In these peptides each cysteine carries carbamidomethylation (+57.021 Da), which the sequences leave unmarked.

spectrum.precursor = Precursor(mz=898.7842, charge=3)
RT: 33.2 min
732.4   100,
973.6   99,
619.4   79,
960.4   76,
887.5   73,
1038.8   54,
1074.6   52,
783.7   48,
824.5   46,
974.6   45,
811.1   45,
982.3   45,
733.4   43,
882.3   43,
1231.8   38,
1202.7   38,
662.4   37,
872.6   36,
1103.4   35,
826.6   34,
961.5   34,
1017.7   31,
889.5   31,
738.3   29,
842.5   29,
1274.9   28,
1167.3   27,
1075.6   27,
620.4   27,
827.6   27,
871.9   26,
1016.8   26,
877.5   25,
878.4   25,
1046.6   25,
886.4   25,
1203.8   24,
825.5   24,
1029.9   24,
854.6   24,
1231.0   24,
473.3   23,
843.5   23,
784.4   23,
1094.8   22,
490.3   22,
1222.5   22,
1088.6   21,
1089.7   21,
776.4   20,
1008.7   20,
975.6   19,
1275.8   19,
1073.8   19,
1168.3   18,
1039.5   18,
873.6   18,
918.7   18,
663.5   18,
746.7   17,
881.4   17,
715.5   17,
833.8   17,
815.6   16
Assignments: y4+ 490.3, y5+ 619.4, y6+ 732.4, y8+ 973.6, y9+ 1074.6, y10+ 1202.7, y18++ 1073.8, b6+ 662.4, b7+ 776.4, b8+ 889.5, b10+ 1088.6, b14++ 811.1, b17++ 982.3, b18++ 1038.8, b19++ 1103.4, b20++ 1167.3, b22++ 1274.9, y4-NH3+ 473.3, y6-NH3+ 715.5, y7-H2O+ 842.5, b21++ or y21++ 1231.0, y5+ isotope 620.4, b6+ isotope 663.5, y6+ isotope 733.4, y8+ isotope 974.6, y9+ isotope 1075.6, y10+ isotope 1203.8
Call: YAKDALNLAQM(+15.99)QEQTLQLEQQSK
Probability: 99%
Other possibilities: none close
Modifications: oxidation on M11
Elemental formula: C114H188N32O41S
Theoretical neutral mass: 2693.3330 Da
Precursor mass error: -0.8 ppm
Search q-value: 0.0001
Measured neutral mass: 2693.331 Da

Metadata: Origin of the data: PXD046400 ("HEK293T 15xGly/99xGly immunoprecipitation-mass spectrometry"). Taxon: Homo sapiens. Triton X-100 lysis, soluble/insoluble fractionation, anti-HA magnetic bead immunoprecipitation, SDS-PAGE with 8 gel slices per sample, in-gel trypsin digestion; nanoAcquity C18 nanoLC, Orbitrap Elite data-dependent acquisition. Sample details: strain: HEK293T; material: cells; extract: anti-HA immunoprecipitate. The proteins underwent trypsin digestion. Precursors were fragmented using CID; instrument: LTQ Orbitrap Elite. Fragments were measured at unit resolution, so match them within 0.5 m/z.